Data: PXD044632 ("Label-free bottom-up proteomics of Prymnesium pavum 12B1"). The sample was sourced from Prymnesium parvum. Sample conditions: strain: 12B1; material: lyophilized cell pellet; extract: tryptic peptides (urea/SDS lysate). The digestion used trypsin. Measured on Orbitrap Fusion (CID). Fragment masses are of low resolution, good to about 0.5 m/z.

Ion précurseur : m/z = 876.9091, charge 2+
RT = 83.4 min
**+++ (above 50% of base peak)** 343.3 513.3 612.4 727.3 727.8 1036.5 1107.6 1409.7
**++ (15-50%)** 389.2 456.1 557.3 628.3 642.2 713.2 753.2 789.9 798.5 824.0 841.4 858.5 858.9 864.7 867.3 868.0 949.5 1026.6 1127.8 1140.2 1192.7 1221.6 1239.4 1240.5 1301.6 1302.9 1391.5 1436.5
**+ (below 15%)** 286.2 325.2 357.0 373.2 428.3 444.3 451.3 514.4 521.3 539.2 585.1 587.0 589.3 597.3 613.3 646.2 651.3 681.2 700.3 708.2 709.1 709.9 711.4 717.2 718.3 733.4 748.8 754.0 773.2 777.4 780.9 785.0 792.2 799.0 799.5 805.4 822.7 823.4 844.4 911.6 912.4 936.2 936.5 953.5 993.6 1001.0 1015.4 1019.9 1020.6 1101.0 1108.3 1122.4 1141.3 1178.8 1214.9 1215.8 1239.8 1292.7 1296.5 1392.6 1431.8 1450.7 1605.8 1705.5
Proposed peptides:
1. SSQGTNAASSEWMVLGK, 0.99
Mods: none
Molecular formula: C73H117N21O27S
Calculated monoisotopic mass: 1751.8148 Da
Error: -6.4 ppm
Explained intensity: 26%
Bond coverage: 9 of 16
Protein: Nucleoside diphosphate kinase-like domain-containing protein (AB1Y20_010493, A0AB34ISE4)
Protein positions: 644-660
Neutral mass: 1751.804 Da
Order not shown by the fragments: G4-T5, S10-E11, W12-V14, L15-K17
Assignments:
b3-NH3 286.2
b4-NH3 343.3
b5-NH3 444.3
b6-H2O 557.3
b7-H2O 628.3
b7 646.2
b8-NH3 700.3
b8 717.2
y6 733.4
y15 2+ 789.9
precursor-H2O 2+ 868.0
y8 949.5
b11 1020.6
y9 1036.5
y10 1107.6
y11 1178.8
y12 1292.7
b14 1436.5
y14 1450.7